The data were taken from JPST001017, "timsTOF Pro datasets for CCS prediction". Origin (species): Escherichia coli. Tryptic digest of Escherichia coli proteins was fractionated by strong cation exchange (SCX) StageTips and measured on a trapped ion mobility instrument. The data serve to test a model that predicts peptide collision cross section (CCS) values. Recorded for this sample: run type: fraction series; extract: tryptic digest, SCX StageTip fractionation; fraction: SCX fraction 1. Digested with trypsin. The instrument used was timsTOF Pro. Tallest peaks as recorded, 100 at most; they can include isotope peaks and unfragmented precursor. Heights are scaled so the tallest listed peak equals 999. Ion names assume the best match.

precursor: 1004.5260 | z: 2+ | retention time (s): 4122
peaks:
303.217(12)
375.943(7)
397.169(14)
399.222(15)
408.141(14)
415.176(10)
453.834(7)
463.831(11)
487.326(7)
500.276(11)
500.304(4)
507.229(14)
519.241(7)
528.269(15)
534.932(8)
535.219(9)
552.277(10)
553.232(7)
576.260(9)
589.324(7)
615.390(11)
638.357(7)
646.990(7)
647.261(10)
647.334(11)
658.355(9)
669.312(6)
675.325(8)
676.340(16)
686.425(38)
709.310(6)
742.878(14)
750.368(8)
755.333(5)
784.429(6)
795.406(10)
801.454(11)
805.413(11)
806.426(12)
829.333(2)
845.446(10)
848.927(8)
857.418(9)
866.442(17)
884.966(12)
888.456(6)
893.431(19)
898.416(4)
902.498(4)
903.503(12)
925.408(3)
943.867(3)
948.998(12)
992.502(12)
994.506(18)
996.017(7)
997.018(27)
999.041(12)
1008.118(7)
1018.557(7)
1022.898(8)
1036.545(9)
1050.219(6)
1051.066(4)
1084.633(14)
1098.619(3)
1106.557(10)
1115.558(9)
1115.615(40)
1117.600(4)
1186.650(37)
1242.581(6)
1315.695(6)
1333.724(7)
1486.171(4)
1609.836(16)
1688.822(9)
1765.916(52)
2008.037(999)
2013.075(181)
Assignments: [(2008.037, "precursor"), (1765.916, "y16"), (1115.615, "y10"), (686.425, "y6"), (1186.650, "y11"), (893.431, "b8"), (1609.836, "y14"), (528.269, "b5"), (399.222, "b4"), (303.217, "y2"), (992.502, "b9"), (801.454, "y7"), (805.413, "y14(2+)"), (647.334, "a6"), (615.390, "y5"), (1106.557, "b10"), (658.355, "y12-H2O(2+)"), (1688.822, "b16-NH3"), (675.325, "b6"), (487.326, "y4"), (996.017, "precursor-NH3(2+)"), (1333.724, "y12"), (1315.695, "y12-H2O"), (784.429, "y7-NH3"), (902.498, "y8")]
Top hit: IEGVEFFAVNTDAQALRK
Assignment confidence: 99%
Formula: C90H142N24O28
Calculated mass: 2007.0425 Da
Bond coverage: 13 of 17
From protein: Cell division protein FtsZ (ftsZ, P0A9A8)
Location: 34-51
Organism: Escherichia coli
Observed mass: 2007.037 Da
Residues whose order the peaks leave open: I1-E2, G3-V4, A15-L16, R17-K18